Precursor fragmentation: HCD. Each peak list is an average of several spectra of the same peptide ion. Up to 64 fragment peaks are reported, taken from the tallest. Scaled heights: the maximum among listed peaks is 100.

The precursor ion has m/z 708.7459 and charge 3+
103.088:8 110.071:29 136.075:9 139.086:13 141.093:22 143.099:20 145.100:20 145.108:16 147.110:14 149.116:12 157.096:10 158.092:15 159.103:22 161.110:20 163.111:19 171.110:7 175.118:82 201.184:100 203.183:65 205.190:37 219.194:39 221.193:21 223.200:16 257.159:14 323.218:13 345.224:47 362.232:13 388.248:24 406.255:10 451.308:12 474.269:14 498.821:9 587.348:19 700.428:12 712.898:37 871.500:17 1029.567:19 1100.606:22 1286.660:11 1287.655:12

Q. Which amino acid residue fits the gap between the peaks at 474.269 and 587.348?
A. Between the peaks lies a gap of 113.079, matching leucine or isoleucine (L/I), for which the residue mass is 113.084.

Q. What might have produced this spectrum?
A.
1. [iTRAQ8plex]-TK[iTRAQ8plex]GEAGTGNIIEAVR, 0.99

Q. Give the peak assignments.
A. 175.12 [y1]; 345.22 [y3]; 712.90 [b9++]; 1100.61 [y11]; 587.35 [y5]; 1029.57 [y10]; 871.50 [y8]; 158.09 [y1-NH3]; 474.27 [y4]; 257.16 [y2-NH3]; 700.43 [y6]; 1287.66 [y13 isotope]; 1286.66 [y13]; 406.26 [b1]

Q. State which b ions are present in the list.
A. b1 and b9.

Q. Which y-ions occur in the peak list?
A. y1, y3, y4, y5, y6, y8, y10, y11 and y13.

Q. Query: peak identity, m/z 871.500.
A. Assignment for m/z 871.500: y8, i.e. the last 8 residues (GNIIEAVR), charge 1+.

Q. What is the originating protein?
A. Pyridoxal 5'-phosphate synthase subunit PDX1.3 (PDX13, Q8L940), residues 164 to 178.